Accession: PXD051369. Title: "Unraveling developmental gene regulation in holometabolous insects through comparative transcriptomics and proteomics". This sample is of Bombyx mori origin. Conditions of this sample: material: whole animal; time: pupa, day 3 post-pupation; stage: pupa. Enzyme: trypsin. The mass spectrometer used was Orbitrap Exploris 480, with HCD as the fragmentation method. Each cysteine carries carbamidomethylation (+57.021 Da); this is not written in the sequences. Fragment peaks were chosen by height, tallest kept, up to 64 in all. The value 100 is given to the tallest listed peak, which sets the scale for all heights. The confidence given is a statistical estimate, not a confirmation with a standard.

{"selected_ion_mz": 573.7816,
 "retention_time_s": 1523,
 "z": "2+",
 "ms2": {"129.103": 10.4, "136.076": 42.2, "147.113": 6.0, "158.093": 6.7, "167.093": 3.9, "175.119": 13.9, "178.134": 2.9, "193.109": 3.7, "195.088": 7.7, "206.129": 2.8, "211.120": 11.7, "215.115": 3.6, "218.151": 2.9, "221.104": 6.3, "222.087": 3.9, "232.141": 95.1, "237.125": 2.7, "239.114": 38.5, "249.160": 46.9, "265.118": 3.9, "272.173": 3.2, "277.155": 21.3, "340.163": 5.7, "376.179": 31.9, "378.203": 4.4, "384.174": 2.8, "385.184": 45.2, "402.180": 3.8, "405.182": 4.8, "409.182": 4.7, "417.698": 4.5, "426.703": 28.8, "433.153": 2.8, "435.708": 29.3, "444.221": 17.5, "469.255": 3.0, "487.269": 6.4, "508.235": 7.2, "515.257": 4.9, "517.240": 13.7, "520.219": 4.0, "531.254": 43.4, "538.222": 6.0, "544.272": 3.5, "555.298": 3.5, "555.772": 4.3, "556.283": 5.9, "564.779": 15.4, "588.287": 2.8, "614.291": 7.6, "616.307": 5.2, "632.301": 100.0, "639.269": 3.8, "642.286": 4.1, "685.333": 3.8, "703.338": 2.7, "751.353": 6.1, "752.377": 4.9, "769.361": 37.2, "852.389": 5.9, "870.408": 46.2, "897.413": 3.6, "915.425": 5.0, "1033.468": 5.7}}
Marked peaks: y6+ at 632.301, y2+ at 232.141, a2+ at 249.160, y8+ at 870.408, y7++ at 385.184, y5+ at 531.254, Y immonium at 136.076, TH internal at 239.114, y7+ at 769.361, y7-H2O++ at 376.179, y8++ at 435.708, y8-H2O++ at 426.703, b2+ at 277.155, y4+ at 444.221, precursor-H2O++ at 564.779, y1+ at 175.119, y9++ at 517.240, TH-CO internal at 211.120, y6-H2O+ at 614.291, y9-H2O++ at 508.235, y1-NH3+ at 158.093, a4+ at 487.269, TH-H2O internal at 221.104, y7-H2O+ at 751.353, y9+ at 1033.468, THT internal at 340.163, b5+ at 616.307, b8+ at 915.425, b4+ at 515.257, b3+ at 378.203, YT internal at 265.118, b6-H2O+ at 685.333, YTH internal at 402.180, b8-H2O+ at 897.413, y2-NH3+ at 215.115, b6+ at 703.338, YT-CO internal at 237.125
Sequence: LYTHTSPDGR
Match confidence: secure
Close rivals: n/a
Error: +1.8 ppm
Share of listed intensity explained: 87%
Cleavages seen: 8 of 9
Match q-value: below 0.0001
Observed mass: 1145.549 Da
Residues whose order the peaks leave open: P7-D8